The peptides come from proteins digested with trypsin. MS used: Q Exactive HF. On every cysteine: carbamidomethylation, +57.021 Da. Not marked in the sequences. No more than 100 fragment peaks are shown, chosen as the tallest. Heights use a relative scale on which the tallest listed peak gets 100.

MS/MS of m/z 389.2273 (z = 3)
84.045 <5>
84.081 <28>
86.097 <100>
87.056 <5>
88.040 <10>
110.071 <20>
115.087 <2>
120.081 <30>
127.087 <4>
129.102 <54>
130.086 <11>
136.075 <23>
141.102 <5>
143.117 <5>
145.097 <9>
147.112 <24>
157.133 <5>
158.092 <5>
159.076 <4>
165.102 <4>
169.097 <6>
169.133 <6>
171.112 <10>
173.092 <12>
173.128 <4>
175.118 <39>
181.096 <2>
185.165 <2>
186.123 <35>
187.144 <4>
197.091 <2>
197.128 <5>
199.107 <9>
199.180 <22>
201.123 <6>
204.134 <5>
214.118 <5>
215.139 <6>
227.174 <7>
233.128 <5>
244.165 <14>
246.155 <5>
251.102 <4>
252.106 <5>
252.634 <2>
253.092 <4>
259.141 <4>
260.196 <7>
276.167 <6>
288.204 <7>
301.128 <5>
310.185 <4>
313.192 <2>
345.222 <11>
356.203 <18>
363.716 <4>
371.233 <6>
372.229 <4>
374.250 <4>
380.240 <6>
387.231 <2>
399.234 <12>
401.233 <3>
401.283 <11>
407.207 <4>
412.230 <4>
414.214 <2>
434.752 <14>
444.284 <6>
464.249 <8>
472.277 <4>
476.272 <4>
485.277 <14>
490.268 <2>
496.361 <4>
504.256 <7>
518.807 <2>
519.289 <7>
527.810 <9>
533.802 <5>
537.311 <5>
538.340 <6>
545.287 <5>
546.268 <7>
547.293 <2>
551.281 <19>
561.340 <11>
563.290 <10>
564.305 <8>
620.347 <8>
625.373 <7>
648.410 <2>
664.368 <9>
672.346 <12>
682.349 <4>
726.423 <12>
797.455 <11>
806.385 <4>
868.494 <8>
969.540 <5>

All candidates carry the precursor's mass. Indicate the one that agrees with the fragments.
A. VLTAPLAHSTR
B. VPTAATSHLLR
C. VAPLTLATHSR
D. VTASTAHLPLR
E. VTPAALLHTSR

VPTAATSHLLR, choice B. b and y ions matched in the spectrum: 3 for A, 16 for B, 3 for C, 4 for D and 9 for E.

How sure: confident, 99%
Interpreted peaks: imm L/I at 86.097; imm H at 110.071; y_1-NH3 at 158.092; a_2 at 169.133; y_1 at 175.118; b_2 at 197.128; y_2 at 288.204; y_5²⁺ at 313.192; y_10³⁺ at 356.203; y_6²⁺ at 363.716; y_7²⁺ at 399.234; y_3 at 401.283; y_8²⁺ at 434.752; y_9-H2O²⁺ at 476.272; y_9²⁺ at 485.277; y_10²⁺ at 533.802; y_4 at 538.340; y_5 at 625.373; y_6 at 726.423; y_7 at 797.455; y_8 at 868.494; y_9 at 969.540